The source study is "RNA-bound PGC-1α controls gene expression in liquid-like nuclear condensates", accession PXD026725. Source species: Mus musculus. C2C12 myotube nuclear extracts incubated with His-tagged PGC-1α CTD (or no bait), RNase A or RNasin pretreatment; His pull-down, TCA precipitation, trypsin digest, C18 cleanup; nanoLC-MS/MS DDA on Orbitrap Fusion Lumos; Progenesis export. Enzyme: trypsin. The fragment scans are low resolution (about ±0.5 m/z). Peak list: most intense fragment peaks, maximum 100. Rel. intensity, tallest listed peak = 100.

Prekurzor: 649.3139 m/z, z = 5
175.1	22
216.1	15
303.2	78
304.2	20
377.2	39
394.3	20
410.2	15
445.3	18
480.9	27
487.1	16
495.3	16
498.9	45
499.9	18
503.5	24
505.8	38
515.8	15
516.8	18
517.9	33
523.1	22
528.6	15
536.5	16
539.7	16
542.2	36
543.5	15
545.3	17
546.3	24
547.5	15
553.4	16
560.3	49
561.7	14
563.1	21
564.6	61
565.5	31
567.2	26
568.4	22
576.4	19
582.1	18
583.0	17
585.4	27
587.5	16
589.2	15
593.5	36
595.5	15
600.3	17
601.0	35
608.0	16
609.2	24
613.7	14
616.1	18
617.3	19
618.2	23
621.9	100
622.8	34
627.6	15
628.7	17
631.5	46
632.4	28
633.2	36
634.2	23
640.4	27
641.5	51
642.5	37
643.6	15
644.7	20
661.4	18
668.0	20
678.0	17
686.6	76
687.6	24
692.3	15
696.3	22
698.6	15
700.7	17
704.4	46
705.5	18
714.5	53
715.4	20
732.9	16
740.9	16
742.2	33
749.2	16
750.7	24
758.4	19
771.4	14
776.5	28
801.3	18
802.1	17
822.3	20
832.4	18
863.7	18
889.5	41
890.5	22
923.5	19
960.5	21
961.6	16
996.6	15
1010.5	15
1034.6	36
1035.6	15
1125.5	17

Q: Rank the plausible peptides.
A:
  NEGHEEKPLPPAQSQTQEGGPAAGKASGADQR - 0.99

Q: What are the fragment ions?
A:
  175.1 y_1
  303.2 y_2
  517.9 b_9++
  546.3 y_5
  567.2 b_5
  593.5 y_13++
  621.9 y_14++
  633.2 y_6
  686.6 y_15++
  696.3 b_6
  704.4 y_7
  705.5 y_7 isotope
  714.5 b_13++
  832.4 y_8
  889.5 y_9
  890.5 y_9 isotope
  960.5 y_10
  1034.6 b_9
  1035.6 b_9 isotope

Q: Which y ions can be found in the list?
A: y1, y2, y5, y6, y7, y8, y9, y10, y13, y14 and y15.

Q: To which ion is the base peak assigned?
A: m/z 621.9 is due to y_14++, that is, the last 14 residues (GGPAAGKASGADQR), charge 2+.

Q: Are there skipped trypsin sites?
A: Yes, 1; the enzyme did not cut after K25.

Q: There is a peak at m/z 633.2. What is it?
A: Peak at m/z 633.2, assigned y_6: the last 6 residues (SGADQR), charge 1+.